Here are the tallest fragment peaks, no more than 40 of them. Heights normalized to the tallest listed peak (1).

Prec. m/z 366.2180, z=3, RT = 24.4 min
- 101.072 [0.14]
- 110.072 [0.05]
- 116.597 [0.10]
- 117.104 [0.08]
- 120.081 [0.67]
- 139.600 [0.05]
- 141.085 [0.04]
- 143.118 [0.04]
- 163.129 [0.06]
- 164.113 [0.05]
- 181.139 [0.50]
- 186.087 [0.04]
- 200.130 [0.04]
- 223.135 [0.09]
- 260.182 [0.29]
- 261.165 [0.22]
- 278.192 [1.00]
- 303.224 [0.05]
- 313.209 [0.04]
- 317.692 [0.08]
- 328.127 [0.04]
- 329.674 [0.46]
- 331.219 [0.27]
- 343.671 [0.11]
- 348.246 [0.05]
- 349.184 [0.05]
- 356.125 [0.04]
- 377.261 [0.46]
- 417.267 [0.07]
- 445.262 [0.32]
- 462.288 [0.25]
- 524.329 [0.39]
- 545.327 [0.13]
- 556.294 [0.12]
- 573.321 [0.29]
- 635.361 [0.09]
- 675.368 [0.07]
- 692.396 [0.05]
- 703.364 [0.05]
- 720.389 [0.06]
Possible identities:
* R(+6)PANQFVPR(+6) [99%]
Mods: a heavy SILAC label on R1 and a heavy SILAC label on R9; Calculated mass: 1095.6340 Da; Precursor error: -1.7 ppm; Share of listed intensity explained: 79%; Organism: Homo sapiens; Residues whose order the peaks leave open: R1-P2
Fragment annotation: {"101.07": "imm(Q)", "120.08": "imm(F)", "139.60": "y2++", "163.13": "y1-H2O", "164.11": "y1-NH3", "181.14": "y1", "186.09": "internal-AN", "223.14": "b4++", "260.18": "b2", "261.17": "y2-NH3", "278.19": "y2", "303.22": "a3", "313.21": "b3-H2O", "331.22": "b3", "377.26": "y3", "417.27": "a4", "445.26": "b4", "524.33": "y4", "545.33": "a5", "556.29": "b5-NH3", "573.32": "b5", "635.36": "y5-NH3", "692.40": "a6", "703.36": "b6-NH3", "720.39": "b6"}

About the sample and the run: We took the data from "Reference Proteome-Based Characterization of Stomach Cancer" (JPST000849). Material from Homo sapiens was analysed. The digesting enzyme was trypsin. Measured on Q Exactive (HCD).